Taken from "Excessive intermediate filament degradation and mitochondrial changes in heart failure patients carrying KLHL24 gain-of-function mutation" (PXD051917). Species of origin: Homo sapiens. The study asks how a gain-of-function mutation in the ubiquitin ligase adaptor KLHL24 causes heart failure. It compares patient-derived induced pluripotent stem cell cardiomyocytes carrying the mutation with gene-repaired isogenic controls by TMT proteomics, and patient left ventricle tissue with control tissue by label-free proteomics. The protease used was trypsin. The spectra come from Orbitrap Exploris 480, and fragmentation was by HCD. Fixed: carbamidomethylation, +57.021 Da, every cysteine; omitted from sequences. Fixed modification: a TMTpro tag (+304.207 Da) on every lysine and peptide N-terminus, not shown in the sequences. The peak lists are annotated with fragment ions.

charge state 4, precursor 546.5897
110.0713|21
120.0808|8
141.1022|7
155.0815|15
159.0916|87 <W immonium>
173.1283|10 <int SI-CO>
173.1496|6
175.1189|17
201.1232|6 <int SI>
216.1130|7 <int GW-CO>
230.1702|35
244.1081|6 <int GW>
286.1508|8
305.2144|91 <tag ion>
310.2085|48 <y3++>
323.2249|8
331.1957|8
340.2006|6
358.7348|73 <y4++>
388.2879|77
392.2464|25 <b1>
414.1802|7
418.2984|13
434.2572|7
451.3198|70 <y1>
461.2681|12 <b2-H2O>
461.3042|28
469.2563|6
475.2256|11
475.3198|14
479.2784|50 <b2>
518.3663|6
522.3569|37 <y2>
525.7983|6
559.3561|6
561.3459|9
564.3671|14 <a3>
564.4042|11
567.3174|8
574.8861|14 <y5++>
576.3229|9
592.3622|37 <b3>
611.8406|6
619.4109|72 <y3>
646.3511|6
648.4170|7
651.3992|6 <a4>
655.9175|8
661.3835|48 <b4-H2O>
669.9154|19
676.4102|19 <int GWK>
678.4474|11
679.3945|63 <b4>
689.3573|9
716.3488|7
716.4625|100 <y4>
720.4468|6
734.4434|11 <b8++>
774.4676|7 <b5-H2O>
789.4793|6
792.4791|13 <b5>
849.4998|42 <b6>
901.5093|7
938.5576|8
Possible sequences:
#1 SSISLGWKPPAK	near certain, 99%
Calculated monoisotopic mass: 2182.3296 Da
Matched intensity: 68%
Bonds covered: 11 of 11
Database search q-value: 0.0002
From protein: Titin (TTN, Q8WZ42)
Residues: 16646-16657
Organism: Homo sapiens
Order not fixed by the main ion series: none